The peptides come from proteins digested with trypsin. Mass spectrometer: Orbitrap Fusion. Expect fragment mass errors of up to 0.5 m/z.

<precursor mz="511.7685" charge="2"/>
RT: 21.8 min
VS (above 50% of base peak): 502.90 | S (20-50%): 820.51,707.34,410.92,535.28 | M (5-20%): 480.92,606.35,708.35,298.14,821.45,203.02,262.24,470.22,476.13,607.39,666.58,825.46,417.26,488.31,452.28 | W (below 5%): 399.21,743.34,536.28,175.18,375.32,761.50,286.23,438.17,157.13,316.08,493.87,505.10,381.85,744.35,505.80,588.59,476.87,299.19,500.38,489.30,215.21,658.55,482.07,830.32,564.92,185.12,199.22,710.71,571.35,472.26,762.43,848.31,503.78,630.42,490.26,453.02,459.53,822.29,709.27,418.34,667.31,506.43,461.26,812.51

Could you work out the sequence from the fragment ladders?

The precursor, m/z 511.7685 with charge state 2+, has neutral mass 1021.522 Da.

y series, reading in from the C-terminus, initial value water plus a proton (19.018):
y2 262.24: +243.22 = possibly D + K/Q, or E + N, or G + W, or R + S
y3 375.32: +113.08 = L/I
y4 535.28: +159.96 = C(+57.02)
y5 606.35: +71.07 = A
y6 707.34: +100.99 = T
y7 820.51: +113.17 = L/I
Between the last y ion and the whole peptide (MH+): 202.02 = possibly A + M, or D + S, or T + T

Starting from a proton (1.007), the b series reads from the N-terminus:
b2 203.02: +202.01 = possibly A + M, or D + S, or T + T
b3 316.08: +113.06 = L/I
b4 417.26: +101.18 = T
b5 488.31: +71.05 = A
b7 761.50: +273.19 = possibly C(+57.02) + L/I, or S + W
Beyond the last b ion, up to the whole peptide (MH+, less water): 243.02 = possibly D + K/Q, or E + N, or G + W, or R + S

Partial sequence: [gap 202.01]LTAC[+57.0215]L[gap 243.22]. Read L as L or I.

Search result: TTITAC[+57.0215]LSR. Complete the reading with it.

202.01 = TT (calculated 202.095)
243.22 = SR (calculated 243.133)
Peptide mass: 1021.523 Da (calculated).

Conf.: 99%
Identified fragments: y1-H2O = 157.13 | b2 = 203.02 | y2 = 262.24 | b3-H2O = 298.14 | b3 = 316.08 | y3 = 375.32 | b4-H2O = 399.21 | y7^2 = 410.92 | b4 = 417.26 | b4+i = 418.34 | b5-H2O = 470.22 | b5 = 488.31 | b5+i = 489.30 | precursor-H2O^2 = 502.90 | y4 = 535.28 | y4+i = 536.28 | y5 = 606.35 | y5+i = 607.39 | y6 = 707.34 | y6+i = 708.35 | b7-H2O = 743.34 | b7-H2O+i = 744.35 | b7 = 761.50 | b7+i = 762.43 | y7 = 820.51 | y7+i = 821.45